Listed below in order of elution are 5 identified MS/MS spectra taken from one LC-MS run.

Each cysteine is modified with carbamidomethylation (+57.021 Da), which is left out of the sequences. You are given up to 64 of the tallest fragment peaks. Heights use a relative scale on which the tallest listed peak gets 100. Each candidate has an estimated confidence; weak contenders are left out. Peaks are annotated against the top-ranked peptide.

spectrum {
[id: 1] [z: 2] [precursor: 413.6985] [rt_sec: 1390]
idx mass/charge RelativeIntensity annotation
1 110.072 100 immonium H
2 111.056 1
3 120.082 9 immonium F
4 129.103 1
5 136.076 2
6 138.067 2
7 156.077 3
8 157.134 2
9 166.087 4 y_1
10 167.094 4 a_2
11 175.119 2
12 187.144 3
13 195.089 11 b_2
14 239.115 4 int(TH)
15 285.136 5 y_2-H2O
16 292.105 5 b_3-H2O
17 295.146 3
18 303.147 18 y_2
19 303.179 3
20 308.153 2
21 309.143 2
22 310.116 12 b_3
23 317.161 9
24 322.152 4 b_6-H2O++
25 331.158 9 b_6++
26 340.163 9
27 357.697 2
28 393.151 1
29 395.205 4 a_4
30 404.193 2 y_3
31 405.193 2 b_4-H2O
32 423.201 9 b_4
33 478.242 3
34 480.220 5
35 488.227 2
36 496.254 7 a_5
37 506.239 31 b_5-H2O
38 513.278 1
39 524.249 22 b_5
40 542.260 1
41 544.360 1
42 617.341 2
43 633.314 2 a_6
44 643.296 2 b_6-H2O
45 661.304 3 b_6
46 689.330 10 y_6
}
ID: HGDLTHF
Probability correct: 99%
Mass error: +6.6 ppm
Bond coverage: 6 of 6
Protein match: BLOC-1-related complex subunit 6 (BORCS6, Q96GS4)

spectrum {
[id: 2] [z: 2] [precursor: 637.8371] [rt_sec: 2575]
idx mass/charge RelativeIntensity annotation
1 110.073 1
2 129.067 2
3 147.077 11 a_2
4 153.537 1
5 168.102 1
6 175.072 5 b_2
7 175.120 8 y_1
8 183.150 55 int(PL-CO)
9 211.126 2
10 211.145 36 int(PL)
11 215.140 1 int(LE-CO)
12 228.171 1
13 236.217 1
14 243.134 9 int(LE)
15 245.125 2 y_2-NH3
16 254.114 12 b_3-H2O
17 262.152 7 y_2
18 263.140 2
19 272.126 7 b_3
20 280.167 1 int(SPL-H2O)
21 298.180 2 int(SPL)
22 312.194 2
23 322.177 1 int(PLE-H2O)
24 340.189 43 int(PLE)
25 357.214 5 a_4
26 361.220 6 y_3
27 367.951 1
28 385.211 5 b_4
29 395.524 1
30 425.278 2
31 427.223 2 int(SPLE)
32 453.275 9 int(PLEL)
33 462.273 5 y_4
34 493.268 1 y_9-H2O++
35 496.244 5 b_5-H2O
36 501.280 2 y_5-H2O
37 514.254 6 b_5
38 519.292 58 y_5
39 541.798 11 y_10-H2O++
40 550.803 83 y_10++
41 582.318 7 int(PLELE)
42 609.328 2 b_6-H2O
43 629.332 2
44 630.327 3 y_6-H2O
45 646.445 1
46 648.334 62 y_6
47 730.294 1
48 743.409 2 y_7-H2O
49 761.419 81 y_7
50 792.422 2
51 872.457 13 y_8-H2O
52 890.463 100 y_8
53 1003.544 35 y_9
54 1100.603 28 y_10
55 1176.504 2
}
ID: SSPLELEGTVSR
Probability correct: 99%
Mass error: +6.5 ppm
Bond coverage: 10 of 11
Protein match: BLOC-1-related complex subunit 6 (BORCS6, Q96GS4)

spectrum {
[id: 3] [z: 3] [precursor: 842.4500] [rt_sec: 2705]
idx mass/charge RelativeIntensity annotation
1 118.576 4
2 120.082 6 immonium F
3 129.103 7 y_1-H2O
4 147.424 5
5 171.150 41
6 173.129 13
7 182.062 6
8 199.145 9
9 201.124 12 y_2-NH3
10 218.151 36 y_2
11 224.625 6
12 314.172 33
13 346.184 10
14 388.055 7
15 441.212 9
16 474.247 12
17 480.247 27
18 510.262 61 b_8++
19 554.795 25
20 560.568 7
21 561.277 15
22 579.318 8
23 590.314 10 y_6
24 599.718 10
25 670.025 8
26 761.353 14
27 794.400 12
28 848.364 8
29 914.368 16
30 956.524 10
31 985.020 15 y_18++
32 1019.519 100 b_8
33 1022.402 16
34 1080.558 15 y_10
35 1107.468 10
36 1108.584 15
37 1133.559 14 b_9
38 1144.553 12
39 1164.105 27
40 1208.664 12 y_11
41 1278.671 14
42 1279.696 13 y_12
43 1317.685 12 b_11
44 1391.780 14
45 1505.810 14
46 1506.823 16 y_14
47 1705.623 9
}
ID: (+43.01)-RLMLEFVSNIAKTFEISDIGAK
Probability correct: 90%
Mass error: -3.1 ppm
Bond coverage: 8 of 21
Protein match: Cochlin (COCH, O43405)

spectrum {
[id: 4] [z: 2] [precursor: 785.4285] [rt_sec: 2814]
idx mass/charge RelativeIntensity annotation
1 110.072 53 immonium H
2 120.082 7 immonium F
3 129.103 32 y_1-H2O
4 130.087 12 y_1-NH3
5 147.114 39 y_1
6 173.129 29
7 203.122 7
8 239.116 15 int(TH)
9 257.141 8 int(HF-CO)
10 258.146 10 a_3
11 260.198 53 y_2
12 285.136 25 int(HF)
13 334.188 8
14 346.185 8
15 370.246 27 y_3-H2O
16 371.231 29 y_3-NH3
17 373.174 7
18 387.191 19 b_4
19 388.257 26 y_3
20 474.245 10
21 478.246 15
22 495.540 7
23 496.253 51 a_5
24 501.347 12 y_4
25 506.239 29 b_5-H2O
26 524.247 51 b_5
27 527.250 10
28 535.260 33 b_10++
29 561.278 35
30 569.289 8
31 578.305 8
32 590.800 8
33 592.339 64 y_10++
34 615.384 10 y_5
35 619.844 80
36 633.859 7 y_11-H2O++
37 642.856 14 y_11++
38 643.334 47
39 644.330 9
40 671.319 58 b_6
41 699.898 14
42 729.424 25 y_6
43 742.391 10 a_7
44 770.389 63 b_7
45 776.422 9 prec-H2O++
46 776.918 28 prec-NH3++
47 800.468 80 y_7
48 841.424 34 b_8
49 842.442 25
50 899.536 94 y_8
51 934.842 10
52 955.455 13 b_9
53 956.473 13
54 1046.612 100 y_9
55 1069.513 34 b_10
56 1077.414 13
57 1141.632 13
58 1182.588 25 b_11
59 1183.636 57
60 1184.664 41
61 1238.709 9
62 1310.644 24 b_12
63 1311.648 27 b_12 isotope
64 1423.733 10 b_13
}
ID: GDLTHFVANNLQLK
Probability correct: 99%
Mass error: +7.2 ppm
Bond coverage: 11 of 13
Protein match: BLOC-1-related complex subunit 6 (BORCS6, Q96GS4)

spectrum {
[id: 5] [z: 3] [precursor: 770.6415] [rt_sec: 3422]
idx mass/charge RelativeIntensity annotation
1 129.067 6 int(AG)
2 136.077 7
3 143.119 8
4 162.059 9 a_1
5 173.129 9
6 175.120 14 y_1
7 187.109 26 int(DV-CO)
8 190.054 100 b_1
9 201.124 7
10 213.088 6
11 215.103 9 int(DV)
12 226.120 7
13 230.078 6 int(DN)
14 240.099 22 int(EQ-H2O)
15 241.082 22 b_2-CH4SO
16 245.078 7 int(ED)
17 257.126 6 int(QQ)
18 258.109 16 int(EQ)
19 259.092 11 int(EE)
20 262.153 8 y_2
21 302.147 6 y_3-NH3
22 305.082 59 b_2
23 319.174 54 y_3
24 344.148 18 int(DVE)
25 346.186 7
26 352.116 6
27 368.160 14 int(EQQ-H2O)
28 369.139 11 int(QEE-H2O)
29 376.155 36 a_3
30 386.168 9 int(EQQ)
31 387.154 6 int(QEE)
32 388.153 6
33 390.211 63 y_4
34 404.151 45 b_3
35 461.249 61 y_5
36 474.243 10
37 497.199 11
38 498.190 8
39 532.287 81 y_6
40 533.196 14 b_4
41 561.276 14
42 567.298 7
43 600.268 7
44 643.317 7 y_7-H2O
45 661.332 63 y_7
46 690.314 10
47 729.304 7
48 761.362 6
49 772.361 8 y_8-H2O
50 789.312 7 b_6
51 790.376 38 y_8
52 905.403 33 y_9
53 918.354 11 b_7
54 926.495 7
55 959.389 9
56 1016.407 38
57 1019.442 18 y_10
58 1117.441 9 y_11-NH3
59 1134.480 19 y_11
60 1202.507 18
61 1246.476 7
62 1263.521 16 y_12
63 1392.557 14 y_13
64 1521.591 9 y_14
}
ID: (+42.01)-M(+15.99)DVEQQEEEDNDEEAAAGSR
Probability correct: 99%
Mass error: +6.6 ppm
Bond coverage: 18 of 19
Protein match: BLOC-1-related complex subunit 6 (BORCS6, Q96GS4)

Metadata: The sample was sourced from Homo sapiens. Fragmentation was done with HCD.